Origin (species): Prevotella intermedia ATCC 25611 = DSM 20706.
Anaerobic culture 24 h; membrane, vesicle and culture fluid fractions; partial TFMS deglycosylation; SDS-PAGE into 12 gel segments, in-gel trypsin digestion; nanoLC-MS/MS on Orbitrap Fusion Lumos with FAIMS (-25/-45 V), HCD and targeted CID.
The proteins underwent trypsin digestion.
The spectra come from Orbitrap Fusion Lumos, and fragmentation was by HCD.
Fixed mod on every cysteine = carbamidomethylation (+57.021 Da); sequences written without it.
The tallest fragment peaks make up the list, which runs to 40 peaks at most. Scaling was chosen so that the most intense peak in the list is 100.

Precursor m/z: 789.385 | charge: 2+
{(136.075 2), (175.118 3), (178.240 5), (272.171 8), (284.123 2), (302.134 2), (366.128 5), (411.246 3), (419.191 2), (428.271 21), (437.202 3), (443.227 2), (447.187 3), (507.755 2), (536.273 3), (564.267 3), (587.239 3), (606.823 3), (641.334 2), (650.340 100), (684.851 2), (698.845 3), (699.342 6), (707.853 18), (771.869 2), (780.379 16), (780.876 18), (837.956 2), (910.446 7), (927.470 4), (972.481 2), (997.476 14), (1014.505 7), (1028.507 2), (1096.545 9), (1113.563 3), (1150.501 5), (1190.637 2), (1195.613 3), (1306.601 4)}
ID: YN[+0.9840]SVVSGAQQDRPR - firm
Mods: deamidation on N2 | Elemental formula: C65H104N22O24 | Neutral mass: 1576.755 Da | Residues the ladder does not order: G7-D11
Ions assigned:
{(136.075 2) imm. Y, (175.118 3) y1+, (178.240 5) n/a, (272.171 8) y2+, (284.123 2) internal-N[+0.9840]SV-H2O, (302.134 2) internal-N[+0.9840]SV, (366.128 5) b3+, (411.246 3) y3-NH3+, (419.191 2) n/a, (428.271 21) y3+, (437.202 3) n/a, (443.227 2) n/a, (447.187 3) b4-H2O+, (507.755 2) y9++, (536.273 3) a5+, (564.267 3) b5+, (587.239 3) n/a, (606.823 3) y11++, (641.334 2) y12-H2O++, (650.340 100) y12++, (684.851 2) n/a, (698.845 3) y13-H2O++, (699.342 6) y13-NH3++, (707.853 18) y13++, (771.869 2) n/a, (780.379 16) parent-H2O++, (780.876 18) parent-NH3++, (837.956 2) n/a, (910.446 7) y8-NH3+, (927.470 4) y8+, (972.481 2) n/a, (997.476 14) y9-NH3+, (1014.505 7) y9+, (1028.507 2) n/a, (1096.545 9) y10-NH3+, (1113.563 3) y10+, (1150.501 5) b11+, (1190.637 2) n/a, (1195.613 3) y11-NH3+, (1306.601 4) b12+}